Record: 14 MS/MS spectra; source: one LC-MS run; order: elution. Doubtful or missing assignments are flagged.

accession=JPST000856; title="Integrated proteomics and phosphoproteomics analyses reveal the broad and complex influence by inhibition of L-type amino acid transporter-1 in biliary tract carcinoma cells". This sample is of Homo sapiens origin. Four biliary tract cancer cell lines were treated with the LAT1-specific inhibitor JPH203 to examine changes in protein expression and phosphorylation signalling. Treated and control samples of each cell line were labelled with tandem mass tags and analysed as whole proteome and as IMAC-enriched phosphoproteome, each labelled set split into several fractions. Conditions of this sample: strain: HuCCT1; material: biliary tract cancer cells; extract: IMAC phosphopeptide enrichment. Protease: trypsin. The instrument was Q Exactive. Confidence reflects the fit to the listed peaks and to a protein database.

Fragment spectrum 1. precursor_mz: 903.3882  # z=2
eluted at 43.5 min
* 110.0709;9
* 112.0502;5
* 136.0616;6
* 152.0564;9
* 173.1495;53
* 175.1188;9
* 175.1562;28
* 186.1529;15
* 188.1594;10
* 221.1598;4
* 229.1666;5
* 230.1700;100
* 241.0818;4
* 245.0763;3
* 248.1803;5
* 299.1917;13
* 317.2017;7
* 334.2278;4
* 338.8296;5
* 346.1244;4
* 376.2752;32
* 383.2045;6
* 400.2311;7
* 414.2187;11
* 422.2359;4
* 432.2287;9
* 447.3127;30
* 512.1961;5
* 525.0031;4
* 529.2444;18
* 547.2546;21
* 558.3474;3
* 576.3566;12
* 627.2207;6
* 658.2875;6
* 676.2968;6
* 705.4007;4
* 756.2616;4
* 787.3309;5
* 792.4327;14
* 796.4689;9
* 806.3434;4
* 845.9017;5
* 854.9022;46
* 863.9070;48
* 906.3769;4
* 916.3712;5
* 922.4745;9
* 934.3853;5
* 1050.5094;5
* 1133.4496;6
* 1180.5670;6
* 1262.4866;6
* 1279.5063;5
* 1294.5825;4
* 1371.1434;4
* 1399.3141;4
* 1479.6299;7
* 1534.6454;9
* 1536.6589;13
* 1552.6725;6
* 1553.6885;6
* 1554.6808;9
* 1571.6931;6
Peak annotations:
ion	m/z
intact tag	230.1700
internal-EES	346.1244
y(1)	376.2752
b(2)-H3PO4	414.2187
y(2)	447.3127
b(2)	512.1961
b(3)-H3PO4	529.2444
y(3)-H2O	558.3474
y(3)	576.3566
b(3)	627.2207
b(4)-H3PO4	658.2875
y(4)	705.4007
b(4)	756.2616
b(5)-H3PO4	787.3309
y(5)	792.4327
b(6)-H3PO4	916.3712
y(7)	1050.5094
y(9)	1294.5825
Top hit: (tmt)-S(ph)DDEEESEEAK(tmt)
Confidence in the match: 0.99
Bonds covered: 8 of 10
Measured neutral mass: 1804.762 Da
Residues whose order the peaks leave open: S1-D2

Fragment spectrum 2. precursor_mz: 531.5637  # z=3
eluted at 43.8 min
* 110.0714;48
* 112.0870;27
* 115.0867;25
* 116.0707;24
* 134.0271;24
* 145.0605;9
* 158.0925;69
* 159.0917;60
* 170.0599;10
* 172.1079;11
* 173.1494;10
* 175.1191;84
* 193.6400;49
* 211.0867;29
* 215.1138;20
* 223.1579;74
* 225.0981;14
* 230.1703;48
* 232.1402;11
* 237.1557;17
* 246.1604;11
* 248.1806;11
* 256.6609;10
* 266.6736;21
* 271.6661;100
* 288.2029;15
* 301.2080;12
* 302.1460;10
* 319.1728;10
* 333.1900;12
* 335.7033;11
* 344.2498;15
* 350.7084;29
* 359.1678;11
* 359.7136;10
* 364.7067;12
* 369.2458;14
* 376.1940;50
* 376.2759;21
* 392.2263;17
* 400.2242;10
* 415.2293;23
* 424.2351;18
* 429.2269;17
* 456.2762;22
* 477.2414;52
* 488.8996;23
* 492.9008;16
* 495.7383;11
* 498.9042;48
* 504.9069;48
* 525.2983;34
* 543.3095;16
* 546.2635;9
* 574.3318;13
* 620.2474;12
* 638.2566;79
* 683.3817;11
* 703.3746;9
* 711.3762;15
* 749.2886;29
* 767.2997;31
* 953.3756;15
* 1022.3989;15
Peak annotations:
ion	m/z
imm(R-NH3)	112.0870
y(1)-NH3	158.0925
imm(W)	159.0917
y(1)	175.1191
b(1)^2	193.6400
y(2)-NH3	215.1138
intact tag	230.1703
y(2)	232.1402
b(2)^2	237.1557
b(3)-H3PO4^2	271.6661
y(3)-NH3	302.1460
y(3)	319.1728
y(4)-NH3	359.1678
b(4)-H3PO4^2	364.7067
y(4)	376.1940
b(5)-H3PO4^2	429.2269
b(2)-NH3	456.2762
y(5)	477.2414
y(6)-NH3	620.2474
y(7)-NH3	749.2886
Top hit: (tmt)-RSS(ph)WEC(cam)TGSGR as its M+1 isotope
Confidence in the match: 0.70
Other possibilities: (tmt)-RS(ph)SWEC(cam)TGSGR as its M+1 isotope (0.05)
Measured neutral mass: 1591.669 Da (M+1 peak)

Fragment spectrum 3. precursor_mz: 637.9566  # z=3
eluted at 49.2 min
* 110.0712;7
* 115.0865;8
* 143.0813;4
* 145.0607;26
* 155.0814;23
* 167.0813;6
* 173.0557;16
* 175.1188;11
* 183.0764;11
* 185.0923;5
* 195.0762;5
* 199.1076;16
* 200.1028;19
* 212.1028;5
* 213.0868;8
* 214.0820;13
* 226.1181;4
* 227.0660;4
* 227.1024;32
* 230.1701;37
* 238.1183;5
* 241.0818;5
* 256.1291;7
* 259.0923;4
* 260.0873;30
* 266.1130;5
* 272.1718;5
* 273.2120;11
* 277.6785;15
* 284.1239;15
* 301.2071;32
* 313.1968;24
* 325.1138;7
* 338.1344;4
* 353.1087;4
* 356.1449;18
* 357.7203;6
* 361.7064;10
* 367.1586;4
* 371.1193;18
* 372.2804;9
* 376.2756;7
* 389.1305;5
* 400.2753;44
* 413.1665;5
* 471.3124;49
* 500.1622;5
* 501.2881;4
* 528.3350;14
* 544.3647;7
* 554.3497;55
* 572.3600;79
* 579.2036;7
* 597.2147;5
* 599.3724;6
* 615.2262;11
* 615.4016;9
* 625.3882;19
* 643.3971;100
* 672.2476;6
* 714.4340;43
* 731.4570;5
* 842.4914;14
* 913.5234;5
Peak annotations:
ion	m/z
internal-AA-CO	115.0865
internal-AA	143.0813
y(2)-H3PO4	145.0607
internal-GP	155.0814
internal-PE-CO	199.1076
internal-AQ	200.1028
internal-PE	227.1024
intact tag	230.1701
internal-TGP-H2O	238.1183
internal-EE-H2O	241.0818
internal-TGP	256.1291
internal-EE	259.0923
y(3)-H3PO4	260.0873
internal-GPE-H2O	266.1130
a(1)	273.2120
internal-GPE	284.1239
b(1)	301.2071
internal-PEE-H2O	338.1344
internal-PEE	356.1449
a(2)	372.2804
y(4)-H3PO4	389.1305
b(2)	400.2753
internal-GPEE	413.1665
b(3)	471.3124
a(4)	544.3647
b(4)-H2O	554.3497
b(4)	572.3600
y(6)-H3PO4	615.2262
a(5)	615.4016
b(5)-H2O	625.3882
b(5)	643.3971
y(7)-H3PO4	672.2476
b(6)	714.4340
b(7)	842.4914
b(8)	913.5234
Top hit: (tmt)-AVATAAQAQTGPEEDS(ph)G
Confidence in the match: 0.85
Other possibilities: (tmt)-AVATAAQAQT(ph)GPEEDSG (0.15)
Bonds covered: 8 of 16
Measured neutral mass: 1910.848 Da
Residues whose order the peaks leave open: Q9-G17

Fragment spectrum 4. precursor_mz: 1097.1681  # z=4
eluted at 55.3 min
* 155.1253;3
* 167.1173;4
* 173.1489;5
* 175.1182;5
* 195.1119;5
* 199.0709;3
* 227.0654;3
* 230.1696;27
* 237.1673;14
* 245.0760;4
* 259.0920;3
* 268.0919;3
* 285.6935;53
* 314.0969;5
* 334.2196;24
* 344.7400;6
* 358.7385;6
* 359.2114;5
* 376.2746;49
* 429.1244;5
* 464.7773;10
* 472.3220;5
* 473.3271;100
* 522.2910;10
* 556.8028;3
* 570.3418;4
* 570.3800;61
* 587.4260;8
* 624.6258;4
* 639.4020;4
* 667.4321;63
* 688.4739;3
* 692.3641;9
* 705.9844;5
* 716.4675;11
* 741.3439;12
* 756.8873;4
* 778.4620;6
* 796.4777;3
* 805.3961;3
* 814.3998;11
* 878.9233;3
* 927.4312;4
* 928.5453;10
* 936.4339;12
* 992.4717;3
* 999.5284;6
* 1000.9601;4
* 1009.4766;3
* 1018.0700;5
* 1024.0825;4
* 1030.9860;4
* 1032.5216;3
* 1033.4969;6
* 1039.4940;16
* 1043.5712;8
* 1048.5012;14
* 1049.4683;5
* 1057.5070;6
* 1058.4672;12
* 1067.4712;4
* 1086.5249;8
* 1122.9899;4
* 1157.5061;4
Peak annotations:
ion	m/z
internal-PP-CO	167.1173
internal-PP	195.1119
internal-DE-H2O	227.0654
intact tag	230.1696
y(2)^2	237.1673
internal-DE	245.0760
internal-EE	259.0920
y(3)^2	285.6935
y(4)^2	334.2196
b(2)^2	358.7385
y(1)	376.2746
b(4)^2	464.7773
y(2)	473.3271
b(5)^2	522.2910
b(6)-H3PO4^2	556.8028
y(3)	570.3800
b(1)	587.4260
y(4)	667.4321
a(2)	688.4739
b(8)-H3PO4^2	692.3641
b(2)	716.4675
b(9)-H3PO4^2	756.8873
y(5)-H2O	778.4620
y(5)	796.4777
b(10)-H3PO4^2	814.3998
b(11)-H3PO4^2	878.9233
b(4)	928.5453
b(12)-H3PO4^2	936.4339
b(13)-H3PO4^2	1000.9601
b(5)	1043.5712
b(14)-H3PO4^2	1058.4672
b(15)-H3PO4^2	1122.9899
Top hit: (tmt)-K(tmt)EPDDS(ph)RDEDEDEDES(ph)S(ph)EEDS(ph)EDEEPPPK(tmt)
Confidence in the match: 0.98
Bonds covered: 9 of 28
Measured neutral mass: 4384.643 Da
Residues whose order the peaks leave open: P3-D4, S6-E24

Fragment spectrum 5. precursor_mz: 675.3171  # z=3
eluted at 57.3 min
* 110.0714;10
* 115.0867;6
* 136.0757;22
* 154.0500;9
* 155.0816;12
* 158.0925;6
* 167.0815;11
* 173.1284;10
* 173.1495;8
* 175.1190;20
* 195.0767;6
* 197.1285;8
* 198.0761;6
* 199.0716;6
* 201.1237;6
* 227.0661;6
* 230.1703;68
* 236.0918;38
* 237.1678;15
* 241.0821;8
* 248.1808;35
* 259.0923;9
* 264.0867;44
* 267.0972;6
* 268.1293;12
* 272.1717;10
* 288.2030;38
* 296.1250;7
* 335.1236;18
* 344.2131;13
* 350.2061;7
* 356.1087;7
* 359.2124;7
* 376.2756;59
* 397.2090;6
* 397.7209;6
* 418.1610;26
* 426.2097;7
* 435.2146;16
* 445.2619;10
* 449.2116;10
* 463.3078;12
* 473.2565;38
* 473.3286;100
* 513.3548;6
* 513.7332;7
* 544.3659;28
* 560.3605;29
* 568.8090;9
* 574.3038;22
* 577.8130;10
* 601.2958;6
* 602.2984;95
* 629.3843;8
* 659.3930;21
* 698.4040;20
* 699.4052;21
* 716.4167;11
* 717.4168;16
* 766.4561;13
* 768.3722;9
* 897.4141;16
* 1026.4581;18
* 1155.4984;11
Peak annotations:
ion	m/z
y(1)-NH3	158.0925
y(1)	175.1190
intact tag	230.1703
y(6)	629.3843
y(7)-H2O	698.4040
y(7)-H2O isotope	699.4052
y(7)	716.4167
y(7) isotope	717.4168
Top hit: (tmt)-DLS(ph)GM(ox)FTTESRLGGAR as its M+1 isotope
Confidence in the match: 0.35
Other possibilities: (tmt)-DLSGM(ox)FTTES(ph)RLGGAR as its M+1 isotope (0.15)
Measured neutral mass: 2022.929 Da (M+1 peak)

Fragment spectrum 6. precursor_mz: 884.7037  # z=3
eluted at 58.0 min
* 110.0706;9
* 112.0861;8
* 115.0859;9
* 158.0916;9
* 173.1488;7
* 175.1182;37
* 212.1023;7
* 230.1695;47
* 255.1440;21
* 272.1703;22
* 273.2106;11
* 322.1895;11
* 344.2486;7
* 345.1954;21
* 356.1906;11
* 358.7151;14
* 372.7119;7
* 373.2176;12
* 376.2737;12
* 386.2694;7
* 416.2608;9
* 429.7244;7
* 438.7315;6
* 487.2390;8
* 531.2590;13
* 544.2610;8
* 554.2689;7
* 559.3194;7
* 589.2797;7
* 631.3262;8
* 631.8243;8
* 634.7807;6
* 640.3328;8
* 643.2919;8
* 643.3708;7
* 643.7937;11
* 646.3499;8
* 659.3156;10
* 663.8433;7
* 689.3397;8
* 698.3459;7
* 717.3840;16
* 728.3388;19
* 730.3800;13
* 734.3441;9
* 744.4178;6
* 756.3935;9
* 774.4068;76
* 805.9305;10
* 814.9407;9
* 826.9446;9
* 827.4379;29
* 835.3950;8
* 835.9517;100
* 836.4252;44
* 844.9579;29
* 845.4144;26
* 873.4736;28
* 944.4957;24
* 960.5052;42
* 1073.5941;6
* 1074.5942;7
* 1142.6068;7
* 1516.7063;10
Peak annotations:
ion	m/z
imm(R-NH3)	112.0861
y(1)-NH3	158.0916
y(1)	175.1182
intact tag	230.1695
y(2)-NH3	255.1440
y(2)	272.1703
b(4)-H3PO4^2	322.1895
y(3)-NH3	356.1906
b(5)-H3PO4^2	372.7119
y(3)	373.2176
b(1)	386.2694
y(5)	559.3194
b(4)-H3PO4	643.3708
y(7)	717.3840
b(5)-H3PO4	744.4178
y(8)-H2O	756.3935
y(8)	774.4068
y(9)	873.4736
y(10)	960.5052
y(11)	1073.5941
y(11) isotope	1074.5942
y(12)-H3PO4	1142.6068
Top hit: (tmt)-RTSS(ph)TC(cam)S(ph)NES(ph)LSVGGTSVTPR
Confidence in the match: 0.40
Other possibilities: (tmt)-RTS(ph)STC(cam)S(ph)NES(ph)LSVGGTSVTPR (0.30); (tmt)-RT(ph)SSTC(cam)S(ph)NES(ph)LSVGGTSVTPR (0.20)
Measured neutral mass: 2651.089 Da

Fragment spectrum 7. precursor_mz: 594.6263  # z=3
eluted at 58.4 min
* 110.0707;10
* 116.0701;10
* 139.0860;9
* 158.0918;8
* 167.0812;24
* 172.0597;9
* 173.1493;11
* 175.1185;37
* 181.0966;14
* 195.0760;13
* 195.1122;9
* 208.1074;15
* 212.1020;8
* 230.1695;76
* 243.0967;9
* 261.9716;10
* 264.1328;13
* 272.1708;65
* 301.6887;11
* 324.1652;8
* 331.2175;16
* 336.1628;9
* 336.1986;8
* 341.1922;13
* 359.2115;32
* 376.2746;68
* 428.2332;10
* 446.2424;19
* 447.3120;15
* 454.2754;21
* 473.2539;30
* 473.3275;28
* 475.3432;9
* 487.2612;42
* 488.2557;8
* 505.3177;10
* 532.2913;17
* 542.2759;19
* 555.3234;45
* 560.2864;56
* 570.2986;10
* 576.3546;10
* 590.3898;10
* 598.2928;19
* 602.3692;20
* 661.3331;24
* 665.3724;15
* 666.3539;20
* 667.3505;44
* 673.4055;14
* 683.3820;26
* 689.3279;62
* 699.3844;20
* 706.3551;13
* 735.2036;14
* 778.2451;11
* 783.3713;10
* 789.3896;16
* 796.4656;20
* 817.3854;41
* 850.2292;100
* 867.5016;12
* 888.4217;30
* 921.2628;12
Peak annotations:
ion	m/z
y(1)-NH3	158.0918
y(1)	175.1185
intact tag	230.1695
y(2)	272.1708
a(1)	331.2175
y(3)-H3PO4	341.1922
b(1)	359.2115
y(4)-H3PO4	454.2754
b(2)	473.2539
a(3)	532.2913
b(3)-H2O	542.2759
y(5)-H3PO4	555.3234
b(3)	560.2864
a(4)	661.3331
y(6)-H3PO4	683.3820
b(4)	689.3279
a(5)	789.3896
y(7)-H3PO4	796.4656
b(5)	817.3854
y(8)-H3PO4	867.5016
b(6)	888.4217
Top hit: (tmt)-ENSEQALQTLS(ph)PR
Confidence in the match: 0.99
Bonds covered: 8 of 12
Measured neutral mass: 1780.857 Da
Residues whose order the peaks leave open: L7-S11

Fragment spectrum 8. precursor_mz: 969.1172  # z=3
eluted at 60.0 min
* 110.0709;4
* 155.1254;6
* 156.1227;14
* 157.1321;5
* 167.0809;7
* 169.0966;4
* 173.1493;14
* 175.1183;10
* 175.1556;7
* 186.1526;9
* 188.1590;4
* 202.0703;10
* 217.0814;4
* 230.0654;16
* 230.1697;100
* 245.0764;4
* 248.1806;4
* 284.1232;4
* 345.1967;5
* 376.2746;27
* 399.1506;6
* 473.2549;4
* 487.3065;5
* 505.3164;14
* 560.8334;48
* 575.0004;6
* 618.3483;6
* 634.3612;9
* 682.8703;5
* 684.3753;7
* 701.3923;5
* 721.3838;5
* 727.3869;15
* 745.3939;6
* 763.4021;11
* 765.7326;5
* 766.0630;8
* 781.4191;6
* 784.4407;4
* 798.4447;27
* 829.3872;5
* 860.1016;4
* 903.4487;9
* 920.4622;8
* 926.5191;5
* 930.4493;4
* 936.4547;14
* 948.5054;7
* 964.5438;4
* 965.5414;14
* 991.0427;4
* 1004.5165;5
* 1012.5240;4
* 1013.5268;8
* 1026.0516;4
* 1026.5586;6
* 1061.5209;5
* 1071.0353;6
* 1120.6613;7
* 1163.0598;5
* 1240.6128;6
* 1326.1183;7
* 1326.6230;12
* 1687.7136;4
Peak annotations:
ion	m/z
y(1)	175.1183
intact tag	230.1697
b(1)	345.1967
b(2)	473.2549
y(7)	701.3923
y(8)-NH3	781.4191
y(8)	798.4447
b(6)	829.3872
y(10)	1013.5268
y(22)-H3PO4^2	1061.5209
Top hit: (tmt)-DQPDGSSLS(ph)PAQSPSQSQPPAASSLR as its M+1 isotope
Confidence in the match: 0.35
Other possibilities: (tmt)-DQPDGSS(ph)LSPAQSPSQSQPPAASSLR as its M+1 isotope (0.25); (tmt)-DQPDGSSLSPAQS(ph)PSQSQPPAASSLR as its M+1 isotope (0.15)
Measured neutral mass: 2904.330 Da (M+1 peak)

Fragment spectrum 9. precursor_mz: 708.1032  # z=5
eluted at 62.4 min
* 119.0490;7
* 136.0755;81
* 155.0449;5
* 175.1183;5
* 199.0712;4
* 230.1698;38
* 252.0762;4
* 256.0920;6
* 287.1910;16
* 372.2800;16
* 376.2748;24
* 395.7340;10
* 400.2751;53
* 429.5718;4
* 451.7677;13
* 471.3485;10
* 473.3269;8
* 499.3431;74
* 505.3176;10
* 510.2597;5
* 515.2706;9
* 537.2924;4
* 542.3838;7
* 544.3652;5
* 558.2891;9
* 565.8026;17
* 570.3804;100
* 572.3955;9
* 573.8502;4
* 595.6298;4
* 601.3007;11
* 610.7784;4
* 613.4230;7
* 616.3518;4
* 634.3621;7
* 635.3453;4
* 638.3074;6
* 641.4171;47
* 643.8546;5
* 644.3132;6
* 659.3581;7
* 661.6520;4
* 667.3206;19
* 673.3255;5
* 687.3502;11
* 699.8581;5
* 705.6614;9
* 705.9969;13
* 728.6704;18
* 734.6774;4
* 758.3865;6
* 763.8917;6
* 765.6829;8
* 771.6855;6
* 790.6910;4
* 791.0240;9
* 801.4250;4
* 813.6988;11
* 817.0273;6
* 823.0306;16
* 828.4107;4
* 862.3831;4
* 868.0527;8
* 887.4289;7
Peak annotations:
ion	m/z
imm(Y)	136.0755
intact tag	230.1698
b(1)	287.1910
a(2)	372.2800
y(1)	376.2748
y(4)^2	395.7340
b(2)	400.2751
y(9)^3	429.5718
a(3)	471.3485
b(3)	499.3431
y(2)	505.3176
y(11)^3	515.2706
y(7)^2	537.2924
a(4)	542.3838
y(12)^3	558.2891
y(8)^2	565.8026
b(4)	570.3804
y(13)^3	601.3007
a(5)	613.4230
y(3)-H2O	616.3518
y(3)	634.3621
y(9)-NH3^2	635.3453
b(5)	641.4171
y(9)^2	643.8546
y(14)^3	644.3132
y(10)-NH3^2	699.8581
y(11)-NH3^2	763.8917
y(12)-NH3^2	828.4107
Top hit: (tmt)-GLVAAYS(ph)GES(ph)DS(ph)EEEQERGGPEREEK(tmt)
Confidence in the match: 0.45
Other possibilities: (tmt)-GLVAAY(ph)S(ph)GES(ph)DSEEEQERGGPEREEK(tmt) (0.20); (tmt)-GLVAAY(ph)S(ph)GESDS(ph)EEEQERGGPEREEK(tmt) (0.20); (tmt)-GLVAAY(ph)SGES(ph)DS(ph)EEEQERGGPEREEK(tmt) (0.05)
Measured neutral mass: 3535.480 Da

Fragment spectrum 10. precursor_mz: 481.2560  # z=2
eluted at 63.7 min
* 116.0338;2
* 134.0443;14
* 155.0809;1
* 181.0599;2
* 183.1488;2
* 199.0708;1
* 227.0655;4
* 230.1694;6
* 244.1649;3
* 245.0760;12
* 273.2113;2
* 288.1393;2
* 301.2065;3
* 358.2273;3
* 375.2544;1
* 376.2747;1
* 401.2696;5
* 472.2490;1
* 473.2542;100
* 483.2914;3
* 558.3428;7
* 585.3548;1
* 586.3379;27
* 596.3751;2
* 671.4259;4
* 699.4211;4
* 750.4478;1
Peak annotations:
ion	m/z
y(1)-H2O	116.0338
y(1)	134.0443
intact tag	230.1694
y(2)-H2O	245.0760
a(1)	273.2113
b(1)	301.2065
b(2)	358.2273
p-H2O^2	472.2490
b(3)	473.2542
a(4)	558.3428
b(4)	586.3379
a(5)	671.4259
b(5)	699.4211
Top hit: (tmt)-AGDLLED
Confidence in the match: 0.99
Bonds covered: 6 of 6
Measured neutral mass: 960.497 Da
Residues whose order the peaks leave open: none

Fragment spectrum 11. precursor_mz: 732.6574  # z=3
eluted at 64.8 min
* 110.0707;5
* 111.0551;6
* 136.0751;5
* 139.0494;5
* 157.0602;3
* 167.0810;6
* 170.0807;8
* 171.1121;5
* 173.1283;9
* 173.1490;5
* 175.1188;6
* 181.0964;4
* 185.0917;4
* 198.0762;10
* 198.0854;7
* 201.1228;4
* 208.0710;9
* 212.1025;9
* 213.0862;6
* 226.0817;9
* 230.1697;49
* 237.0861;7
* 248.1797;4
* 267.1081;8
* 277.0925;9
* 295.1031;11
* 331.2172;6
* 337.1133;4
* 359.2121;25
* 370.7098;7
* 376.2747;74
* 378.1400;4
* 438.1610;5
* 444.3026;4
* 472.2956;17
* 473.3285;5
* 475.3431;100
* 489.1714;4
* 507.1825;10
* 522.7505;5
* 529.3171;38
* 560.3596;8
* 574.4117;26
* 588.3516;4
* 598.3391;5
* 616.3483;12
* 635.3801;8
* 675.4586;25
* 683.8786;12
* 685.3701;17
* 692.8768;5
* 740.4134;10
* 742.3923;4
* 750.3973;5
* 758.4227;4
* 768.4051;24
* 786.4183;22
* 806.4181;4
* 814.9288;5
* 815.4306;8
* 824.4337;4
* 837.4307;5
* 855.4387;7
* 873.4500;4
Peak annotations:
ion	m/z
internal-IG	171.1121
internal-TV-CO	173.1283
internal-TV	201.1228
intact tag	230.1697
a(1)	331.2172
b(1)	359.2121
y(1)	376.2747
a(2)	444.3026
b(2)	472.2956
y(2)	475.3431
b(3)	529.3171
y(3)	574.4117
a(4)	588.3516
b(4)-H2O	598.3391
b(4)	616.3483
y(4)	675.4586
b(5)-H3PO4	685.3701
b(6)-H3PO4	786.4183
b(7)-H3PO4	873.4500
Top hit: (tmt)-EIGSS(ph)TSS(ph)S(ph)SETVVK(tmt)
Confidence in the match: 0.15
Other possibilities: (tmt)-EIGSS(ph)TSSS(ph)S(ph)ETVVK(tmt) (0.15); (tmt)-EIGSS(ph)TSS(ph)SS(ph)ETVVK(tmt) (0.15); (tmt)-EIGSSTS(ph)S(ph)S(ph)SETVVK(tmt) (0.05)
Measured neutral mass: 2194.950 Da

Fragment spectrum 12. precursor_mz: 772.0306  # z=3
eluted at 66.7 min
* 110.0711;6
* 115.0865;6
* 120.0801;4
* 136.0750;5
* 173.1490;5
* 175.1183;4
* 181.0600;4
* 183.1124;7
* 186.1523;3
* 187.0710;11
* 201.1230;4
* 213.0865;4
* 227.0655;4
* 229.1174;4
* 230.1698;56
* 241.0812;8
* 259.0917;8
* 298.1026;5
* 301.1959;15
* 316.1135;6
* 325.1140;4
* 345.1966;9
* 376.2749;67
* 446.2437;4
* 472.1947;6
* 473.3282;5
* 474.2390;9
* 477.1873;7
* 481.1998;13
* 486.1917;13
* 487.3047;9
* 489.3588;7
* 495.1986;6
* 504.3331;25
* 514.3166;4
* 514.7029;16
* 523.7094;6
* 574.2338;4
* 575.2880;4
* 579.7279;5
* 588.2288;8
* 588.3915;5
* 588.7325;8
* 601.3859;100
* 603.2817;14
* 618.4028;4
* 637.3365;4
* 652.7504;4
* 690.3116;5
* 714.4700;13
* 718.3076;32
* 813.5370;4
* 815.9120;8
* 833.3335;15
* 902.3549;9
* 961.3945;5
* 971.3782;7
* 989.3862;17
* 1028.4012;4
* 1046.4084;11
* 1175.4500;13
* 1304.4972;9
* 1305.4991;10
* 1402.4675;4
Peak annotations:
ion	m/z
internal-GE	187.0710
internal-EV-CO	201.1230
internal-EV	229.1174
intact tag	230.1698
internal-EE-H2O	241.0812
internal-EE	259.0917
internal-GEE-H2O	298.1026
y(3)^2	301.1959
internal-GEE	316.1135
b(1)	345.1966
y(1)	376.2749
a(2)	446.2437
b(2)	474.2390
y(2)-NH3	487.3047
y(2)	504.3331
a(3)	575.2880
y(3)	601.3859
b(3)	603.2817
a(4)	690.3116
y(4)	714.4700
b(4)	718.3076
y(5)	813.5370
b(5)	833.3335
b(6)-H3PO4	902.3549
b(7)-H3PO4	989.3862
b(8)-H3PO4	1046.4084
b(9)-H3PO4	1175.4500
b(10)-H3PO4	1304.4972
b(10)-H3PO4 isotope	1305.4991
b(10)	1402.4675
Top hit: (tmt)-DEEDDS(ph)SGEEVVIPQK(tmt)
Confidence in the match: 0.80
Other possibilities: (tmt)-DEEDDSS(ph)GEEVVIPQK(tmt) (0.20)
Measured neutral mass: 2313.070 Da

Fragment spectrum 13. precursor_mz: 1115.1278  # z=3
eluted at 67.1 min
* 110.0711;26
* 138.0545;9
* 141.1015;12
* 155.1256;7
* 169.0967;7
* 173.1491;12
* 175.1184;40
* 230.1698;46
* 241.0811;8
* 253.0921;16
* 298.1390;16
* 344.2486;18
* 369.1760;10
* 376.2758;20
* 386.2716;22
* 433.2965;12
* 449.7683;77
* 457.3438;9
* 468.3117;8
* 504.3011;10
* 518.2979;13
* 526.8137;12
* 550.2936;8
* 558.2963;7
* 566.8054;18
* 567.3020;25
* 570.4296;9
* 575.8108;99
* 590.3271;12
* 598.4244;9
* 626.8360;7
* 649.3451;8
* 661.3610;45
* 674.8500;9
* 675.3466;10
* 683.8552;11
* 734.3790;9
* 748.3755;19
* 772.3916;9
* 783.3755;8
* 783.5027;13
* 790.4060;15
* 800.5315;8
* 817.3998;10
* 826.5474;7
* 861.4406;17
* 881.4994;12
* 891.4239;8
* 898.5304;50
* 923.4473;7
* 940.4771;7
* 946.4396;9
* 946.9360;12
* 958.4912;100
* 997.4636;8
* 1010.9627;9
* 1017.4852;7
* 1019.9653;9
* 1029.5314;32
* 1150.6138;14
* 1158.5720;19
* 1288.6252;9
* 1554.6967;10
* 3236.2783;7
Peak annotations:
ion	m/z
imm(H)	110.0711
internal-AP-CO	141.1015
internal-AP	169.0967
y(1)	175.1184
intact tag	230.1698
internal-DH	253.0921
internal-EAP	298.1390
internal-EAPA	369.1760
b(1)	386.2716
b(6)^2	449.7683
a(2)	457.3438
b(2)-NH3	468.3117
b(7)^2	518.2979
b(8)-H2O^2	566.8054
b(8)-NH3^2	567.3020
a(3)	570.4296
b(8)^2	575.8108
y(6)	590.3271
b(3)	598.4244
b(9)^2	649.3451
y(7)	661.3610
b(10)-H3PO4^2	683.8552
b(11)-H3PO4^2	748.3755
y(8)-H2O	772.3916
b(5)	783.5027
y(8)	790.4060
y(9)	861.4406
b(6)-NH3	881.4994
b(6)	898.5304
y(10)-H2O	940.4771
y(10)	958.4912
y(11)	1029.5314
b(8)	1150.6138
y(12)	1158.5720
Top hit: (tmt)-RVIGQDHDFS(ph)ES(ph)S(ph)EEEAPAEASSGALR
Confidence in the match: 0.99
Bonds covered: 15 of 26
Measured neutral mass: 3342.362 Da
Residues whose order the peaks leave open: V2-I3, G4-Q5, S10-E15, S22-L26

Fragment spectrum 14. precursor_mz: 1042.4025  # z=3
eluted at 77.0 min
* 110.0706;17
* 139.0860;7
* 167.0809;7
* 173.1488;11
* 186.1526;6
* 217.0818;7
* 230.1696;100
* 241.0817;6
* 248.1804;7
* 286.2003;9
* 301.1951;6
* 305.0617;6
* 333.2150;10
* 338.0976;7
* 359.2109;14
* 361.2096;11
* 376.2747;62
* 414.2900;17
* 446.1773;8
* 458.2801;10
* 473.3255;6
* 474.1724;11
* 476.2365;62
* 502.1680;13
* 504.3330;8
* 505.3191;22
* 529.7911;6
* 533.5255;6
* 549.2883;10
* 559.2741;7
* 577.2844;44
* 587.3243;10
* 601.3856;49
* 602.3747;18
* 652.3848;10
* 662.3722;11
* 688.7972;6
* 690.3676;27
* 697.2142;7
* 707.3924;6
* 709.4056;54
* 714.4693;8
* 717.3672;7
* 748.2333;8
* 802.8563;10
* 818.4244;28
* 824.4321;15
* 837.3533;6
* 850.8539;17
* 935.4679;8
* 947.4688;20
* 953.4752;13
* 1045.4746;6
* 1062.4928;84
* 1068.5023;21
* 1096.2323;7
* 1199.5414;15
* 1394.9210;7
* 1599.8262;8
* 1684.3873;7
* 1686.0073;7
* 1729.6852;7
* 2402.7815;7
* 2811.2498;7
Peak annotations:
ion	m/z
imm(H)	110.0706
internal-DT	217.0818
intact tag	230.1696
internal-S(ph)H	305.0617
a(1)	333.2150
b(1)	361.2096
y(1)	376.2747
b(2)	476.2365
y(2)	505.3191
a(3)	549.2883
b(3)-H2O	559.2741
b(3)	577.2844
y(3)	652.3848
a(4)	662.3722
b(4)	690.3676
y(4)	709.4056
b(5)	818.4244
y(5)	824.4321
y(6)-H2O	935.4679
b(6)	947.4688
y(6)	953.4752
b(7)-NH3	1045.4746
b(7)	1062.4928
y(7)	1068.5023
y(8)	1199.5414
Top hit: (tmt)-MDTIQEDPS(ph)T(ph)DS(ph)HMDEDGFEK(tmt)
Confidence in the match: 0.95
Bonds covered: 15 of 20
Measured neutral mass: 3124.186 Da
Residues whose order the peaks leave open: P8-H13